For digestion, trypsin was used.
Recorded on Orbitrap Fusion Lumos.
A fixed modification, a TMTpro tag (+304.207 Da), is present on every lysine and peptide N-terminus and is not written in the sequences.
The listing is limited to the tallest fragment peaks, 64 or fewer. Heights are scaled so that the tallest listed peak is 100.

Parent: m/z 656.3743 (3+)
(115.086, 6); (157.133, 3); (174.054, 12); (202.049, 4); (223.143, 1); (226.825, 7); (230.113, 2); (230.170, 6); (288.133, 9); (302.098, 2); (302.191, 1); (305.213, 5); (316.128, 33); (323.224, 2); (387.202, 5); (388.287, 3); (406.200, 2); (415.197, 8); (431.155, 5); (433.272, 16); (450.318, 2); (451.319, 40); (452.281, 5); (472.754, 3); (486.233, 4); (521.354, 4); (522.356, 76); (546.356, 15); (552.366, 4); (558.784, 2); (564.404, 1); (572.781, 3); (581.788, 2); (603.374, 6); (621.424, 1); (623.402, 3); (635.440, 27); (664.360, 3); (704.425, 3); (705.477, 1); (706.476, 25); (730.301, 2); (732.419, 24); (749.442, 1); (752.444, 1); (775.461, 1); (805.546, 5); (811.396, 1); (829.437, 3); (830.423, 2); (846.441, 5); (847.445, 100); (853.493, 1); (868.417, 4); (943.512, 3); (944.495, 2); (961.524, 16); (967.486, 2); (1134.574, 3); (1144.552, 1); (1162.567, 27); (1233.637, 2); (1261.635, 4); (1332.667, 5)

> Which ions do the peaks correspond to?
288.133 (internal-PW(+31.99)-28); 302.098 (internal-GED); 305.213 (cleaved tag); 316.128 (internal-PW(+31.99)); 415.197 (internal-PW(+31.99)V); 431.155 (internal-DPW(+31.99)); 433.272 (b1); 451.319 (y1); 486.233 (internal-PW(+31.99)VA); 522.356 (y2); 546.356 (b2); 603.374 (b3); 635.440 (y3); 704.425 (a4); 706.476 (y4); 732.419 (b4); 805.546 (y5); 829.437 (b5-18); 830.423 (b5-17); 847.445 (b5); 944.495 (b6); 1134.574 (a7); 1144.552 (b7-18); 1162.567 (b7); 1233.637 (a8); 1261.635 (b8); 1332.667 (b9)

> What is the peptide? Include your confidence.
QLGEDPW(+31.99)VAIAK (confidence 0.90)

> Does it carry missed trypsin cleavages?
Zero.

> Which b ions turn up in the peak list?
b1, b2, b3, b4, b5, b6, b7, b8 and b9.